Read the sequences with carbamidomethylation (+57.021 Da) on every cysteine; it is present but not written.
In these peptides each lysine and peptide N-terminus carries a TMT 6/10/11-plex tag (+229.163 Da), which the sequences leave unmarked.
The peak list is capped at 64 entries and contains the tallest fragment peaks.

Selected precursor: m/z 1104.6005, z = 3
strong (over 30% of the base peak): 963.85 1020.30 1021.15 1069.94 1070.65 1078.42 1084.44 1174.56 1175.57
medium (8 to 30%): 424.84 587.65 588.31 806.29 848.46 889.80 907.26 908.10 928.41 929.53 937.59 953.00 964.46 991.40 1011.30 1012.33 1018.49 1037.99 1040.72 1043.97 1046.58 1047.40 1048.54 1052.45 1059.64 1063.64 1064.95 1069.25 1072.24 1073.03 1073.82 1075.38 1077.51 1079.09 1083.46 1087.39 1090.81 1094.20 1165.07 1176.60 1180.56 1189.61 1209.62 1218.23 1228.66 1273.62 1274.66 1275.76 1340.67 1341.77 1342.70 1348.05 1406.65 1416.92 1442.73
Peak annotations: [(848.46, "y5"), (424.84, "y5²⁺"), (1077.51, "y7 +DN"), (1174.56, "y8 +P"), (1273.62, "y9 +V"), (1340.67, "b10"), (907.26, "b14²⁺"), (963.85, "b15²⁺ +L"), (1020.30, "b16²⁺ +I"), (1069.94, "b17²⁺ +V"), (1209.62, "b9-H2O"), (1011.30, "b16-H2O²⁺"), (1175.57, "y8+i"), (1274.66, "y9+i")]
Shortlist:
* N(deam)IQVDEANLLTWQGLIVPDNPPYN(deam)K - very low
* NIQVDEAN(deam)LLTWQGLIVPDNPPYN(deam)K - very low
* NIQ(deam)VDEANLLTWQGLIVPDNPPYN(deam)K - very low
Positional isomers that this scan does not fully resolve.

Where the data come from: This one is from Homo sapiens. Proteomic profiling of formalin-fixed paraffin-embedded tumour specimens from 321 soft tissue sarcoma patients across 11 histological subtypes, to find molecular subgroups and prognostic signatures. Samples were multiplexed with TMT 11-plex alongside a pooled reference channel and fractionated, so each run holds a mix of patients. Proteins were cut into peptides with trypsin. Spectra were recorded on Orbitrap Fusion Lumos using CID fragmentation. Fragment masses are of low resolution, good to about 0.5 m/z.